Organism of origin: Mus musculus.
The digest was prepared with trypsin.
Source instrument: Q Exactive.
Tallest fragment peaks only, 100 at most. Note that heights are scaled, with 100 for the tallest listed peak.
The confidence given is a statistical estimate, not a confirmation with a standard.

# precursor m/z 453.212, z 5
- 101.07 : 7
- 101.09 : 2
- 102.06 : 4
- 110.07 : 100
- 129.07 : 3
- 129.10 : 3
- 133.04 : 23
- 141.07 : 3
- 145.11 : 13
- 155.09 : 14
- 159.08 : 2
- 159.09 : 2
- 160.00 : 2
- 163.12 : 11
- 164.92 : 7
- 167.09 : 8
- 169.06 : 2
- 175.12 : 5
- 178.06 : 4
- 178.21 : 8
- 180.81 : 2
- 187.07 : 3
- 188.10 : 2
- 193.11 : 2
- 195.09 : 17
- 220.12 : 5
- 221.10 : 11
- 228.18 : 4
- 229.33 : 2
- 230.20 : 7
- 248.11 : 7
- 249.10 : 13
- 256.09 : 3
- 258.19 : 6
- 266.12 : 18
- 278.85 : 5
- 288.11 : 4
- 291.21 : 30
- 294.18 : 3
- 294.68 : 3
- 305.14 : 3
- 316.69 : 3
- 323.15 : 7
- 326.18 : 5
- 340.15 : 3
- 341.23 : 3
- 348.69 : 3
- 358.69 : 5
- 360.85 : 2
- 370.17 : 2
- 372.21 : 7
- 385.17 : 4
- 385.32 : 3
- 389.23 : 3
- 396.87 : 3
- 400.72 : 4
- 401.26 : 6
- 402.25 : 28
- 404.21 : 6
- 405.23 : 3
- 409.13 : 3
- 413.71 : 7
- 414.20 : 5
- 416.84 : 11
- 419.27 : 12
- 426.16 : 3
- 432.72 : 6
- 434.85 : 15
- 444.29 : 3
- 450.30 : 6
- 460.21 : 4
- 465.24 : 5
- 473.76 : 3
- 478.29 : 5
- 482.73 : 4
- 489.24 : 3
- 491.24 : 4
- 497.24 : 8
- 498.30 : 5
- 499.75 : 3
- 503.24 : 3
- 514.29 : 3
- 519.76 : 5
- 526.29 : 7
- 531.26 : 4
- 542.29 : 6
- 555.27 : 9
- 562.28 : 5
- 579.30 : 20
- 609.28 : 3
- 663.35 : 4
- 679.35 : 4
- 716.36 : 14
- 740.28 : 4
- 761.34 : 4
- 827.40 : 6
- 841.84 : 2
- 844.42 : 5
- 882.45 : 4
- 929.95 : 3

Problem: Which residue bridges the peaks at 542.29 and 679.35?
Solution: The interval measures 137.06 and matches histidine (H), residue mass 137.06.

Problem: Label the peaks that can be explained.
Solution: [(291.21, "y1"), (419.27, "y2"), (579.30, "y3"), (716.36, "y4"), (358.69, "y4++"), (844.42, "y5"), (491.24, "y6++"), (519.76, "y7++"), (555.27, "y8++"), (258.19, "b1"), (405.23, "b2"), (542.29, "b3"), (679.35, "b4"), (404.21, "b5++"), (432.72, "b6++"), (497.24, "b7++"), (385.17, "b8+++"), (401.26, "y2-H2O"), (402.25, "y2-NH3"), (562.28, "y3-NH3"), (827.40, "y5-NH3"), (414.20, "y5-NH3++"), (482.73, "y6-NH3++"), (341.23, "b2-CH4SO"), (478.29, "b3-CH4SO"), (230.20, "a1"), (514.29, "a3"), (129.07, "internal AG"), (159.08, "internal GE-CO"), (167.09, "internal GH-CO"), (169.06, "internal GE-H2O"), (187.07, "internal GE"), (195.09, "internal GH"), (266.12, "internal HQ"), (323.15, "internal HQG"), (426.16, "internal QHC(cam)"), (460.21, "internal HHQG"), (101.07, "imm Q"), (102.06, "imm E"), (110.07, "imm H"), (133.04, "imm C(cam)"), (145.11, "intact tag")]

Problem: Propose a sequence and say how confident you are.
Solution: (itraq4)-LM(ox)HHQGEC(cam)AGHQHC(cam)QK(itraq4), probability 99%